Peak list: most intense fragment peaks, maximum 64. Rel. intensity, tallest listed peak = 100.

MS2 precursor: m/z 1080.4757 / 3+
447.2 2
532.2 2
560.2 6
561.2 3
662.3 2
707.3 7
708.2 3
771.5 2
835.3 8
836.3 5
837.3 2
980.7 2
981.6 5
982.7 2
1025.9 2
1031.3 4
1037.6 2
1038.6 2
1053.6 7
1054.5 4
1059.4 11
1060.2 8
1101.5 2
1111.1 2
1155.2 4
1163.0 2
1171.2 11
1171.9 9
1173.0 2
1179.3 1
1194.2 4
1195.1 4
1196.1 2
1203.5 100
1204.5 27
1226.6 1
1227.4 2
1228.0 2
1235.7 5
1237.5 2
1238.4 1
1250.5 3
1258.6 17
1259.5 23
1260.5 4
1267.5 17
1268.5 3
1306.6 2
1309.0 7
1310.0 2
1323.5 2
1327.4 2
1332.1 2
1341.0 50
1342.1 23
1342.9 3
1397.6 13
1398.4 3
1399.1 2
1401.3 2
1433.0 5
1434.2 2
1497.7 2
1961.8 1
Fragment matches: 771.5 [y6], 1237.5 [y10], 1037.6 [y18 2+], 1203.5 [y21 2+ +PSF], 1267.5 [y22 2+ +Q], 1341.0 [y23 2+ +F], 1397.6 [y24 2+ +L], 1433.0 [y25 2+ +A], 447.2 [b4], 560.2 [b5 +L], 707.3 [b6 +F], 835.3 [b7 +Q], 1194.2 [y21-H2O 2+], 532.2 [a5], 561.2 [b5 isotope], 708.2 [b6 isotope], 836.3 [b7 isotope], 1238.4 [y10 isotope]
Best hit: C[+45.9877]PEALFQPSFLGMESC[+45.9877]GIHETVYNSIM[+15.9949]K
Probability: 0.75
Competing matches: C[+45.9877]PEALFQPSFLGM[+15.9949]ESC[+45.9877]GIHETVYNSIMK, 0.10
Measured neutral mass: 3238.405 Da

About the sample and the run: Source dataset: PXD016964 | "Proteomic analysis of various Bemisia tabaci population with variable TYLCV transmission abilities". Sampled organism(s): Bemisia tabaci. Sample details: material: whole adult insects; medium: cotton seedlings. Proteins were proteolysed with trypsin. Note that the instrument was LTQ Orbitrap Velos. Fragment tolerance: 0.5 m/z.